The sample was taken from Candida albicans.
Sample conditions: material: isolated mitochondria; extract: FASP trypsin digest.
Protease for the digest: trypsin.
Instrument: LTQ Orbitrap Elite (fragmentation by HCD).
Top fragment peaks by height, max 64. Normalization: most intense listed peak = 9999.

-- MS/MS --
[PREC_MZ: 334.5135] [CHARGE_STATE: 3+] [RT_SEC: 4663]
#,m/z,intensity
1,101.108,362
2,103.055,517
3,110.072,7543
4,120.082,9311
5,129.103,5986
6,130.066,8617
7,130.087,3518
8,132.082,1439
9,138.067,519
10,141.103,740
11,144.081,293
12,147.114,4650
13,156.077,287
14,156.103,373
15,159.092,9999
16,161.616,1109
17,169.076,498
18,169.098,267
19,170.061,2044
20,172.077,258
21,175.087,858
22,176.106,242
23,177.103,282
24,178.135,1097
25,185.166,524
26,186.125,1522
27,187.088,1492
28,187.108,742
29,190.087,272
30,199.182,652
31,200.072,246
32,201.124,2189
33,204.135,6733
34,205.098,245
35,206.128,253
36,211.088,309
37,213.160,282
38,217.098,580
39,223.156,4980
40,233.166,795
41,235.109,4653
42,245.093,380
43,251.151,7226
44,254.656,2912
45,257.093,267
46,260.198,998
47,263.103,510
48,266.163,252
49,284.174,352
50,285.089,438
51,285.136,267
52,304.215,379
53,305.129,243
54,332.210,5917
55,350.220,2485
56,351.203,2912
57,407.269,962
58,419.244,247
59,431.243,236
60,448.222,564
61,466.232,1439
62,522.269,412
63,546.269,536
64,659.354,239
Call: HLVWDFGK
Probability correct: 99%
Also possible: none in contention
Formula: C49H68N12O11
Mass error: +5.6 ppm
Explained intensity: 70%
From protein: Uncharacterized protein (CAALFM_C201690WA, Q5ALU6)
Residues: 140-147
Protein's organism: Candida albicans
Stretches of unproven order: H1-L2
Peak annotations: 101.108 (imm. K), 110.072 (imm. H), 120.082 (imm. F), 129.103 (y(1)-H2O+), 130.087 (y(1)-NH3+), 147.114 (y(1)+), 159.092 (imm. W), 176.106 (y(3)++), 177.103 (int FG-CO), 185.166 (int LV-CO), 186.125 (y(2)-H2O+), 187.108 (y(2)-NH3+), 204.135 (y(2)+), 205.098 (int FG), 213.160 (int LV), 223.156 (a(2)+), 235.109 (int DF-CO), 251.151 (b(2)+), 263.103 (int DF), 332.210 (b(3)-H2O+), 350.220 (b(3)+), 351.203 (y(3)+), 448.222 (y(4)-H2O+), 466.232 (y(4)+)